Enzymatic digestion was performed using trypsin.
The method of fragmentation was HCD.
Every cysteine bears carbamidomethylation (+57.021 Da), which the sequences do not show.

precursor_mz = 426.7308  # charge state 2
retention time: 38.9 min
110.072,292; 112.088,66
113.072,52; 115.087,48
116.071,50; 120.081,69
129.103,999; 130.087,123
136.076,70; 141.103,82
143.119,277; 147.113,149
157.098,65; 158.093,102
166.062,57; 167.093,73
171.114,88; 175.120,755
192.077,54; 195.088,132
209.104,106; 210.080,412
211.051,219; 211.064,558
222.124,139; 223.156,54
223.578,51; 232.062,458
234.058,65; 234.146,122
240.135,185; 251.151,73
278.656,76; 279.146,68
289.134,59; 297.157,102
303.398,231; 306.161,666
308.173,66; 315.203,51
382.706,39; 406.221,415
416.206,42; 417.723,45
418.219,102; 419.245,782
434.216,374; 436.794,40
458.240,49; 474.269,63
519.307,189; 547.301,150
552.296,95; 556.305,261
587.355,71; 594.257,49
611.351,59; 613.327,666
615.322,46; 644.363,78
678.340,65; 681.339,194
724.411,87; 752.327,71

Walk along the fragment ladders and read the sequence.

A precursor at m/z 426.7308 with charge 2+ means a neutral mass of 851.447 Da.

y series, read from the C-terminus, beginning at water plus a proton (19.018):
y1 175.120: +156.102 = R
y2 306.161: +131.041 = M
y3 419.245: +113.084 = L/I
y4 556.305: +137.060 = H
y5 613.327: +57.022 = G
Last y ion to whole peptide (MH+): 239.13 = a stretch that the mass alone does not identify

b ladder as read from the N-terminus, with a proton (1.007) as the base:
b ion 240.135: +239.128 = a stretch that the mass alone does not identify
b ion 297.157: +57.022 = G
b ion 434.216: +137.059 = H
b ion 547.301: +113.085 = L/I
b ion 678.340: +131.039 = M
What is left from the last b ion to MH+ less water: 156.10 = R

From these steps alone: {239.128}GHLMR. I and L are not distinguished.

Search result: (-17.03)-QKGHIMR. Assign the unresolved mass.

239.128 = (-17.03)-QK (calculated 239.127)
Total: 851.444 Da calculated, 851.447 Da from the precursor.

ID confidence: very strong
Assignments: 110.072 immonium H, 112.088 immonium R-NH3, 158.093 y(1)-NH3, 167.093 int GH-CO, 175.120 y(1), 195.088 int GH, 222.124 b(2)-H2O, 223.156 int HI-CO, 240.135 b(2), 251.151 int HI, 278.656 y(4) 2+, 279.146 b(3)-H2O, 289.134 y(2)-NH3, 297.157 b(3), 306.161 y(2), 308.173 int GHI, 406.221 a(4), 416.206 b(4)-H2O, 417.723 parent-H2O 2+, 418.219 parent-NH3 2+, 419.245 y(3), 434.216 b(4), 519.307 a(5), 547.301 b(5), 556.305 y(4), 613.327 y(5), 678.340 b(6)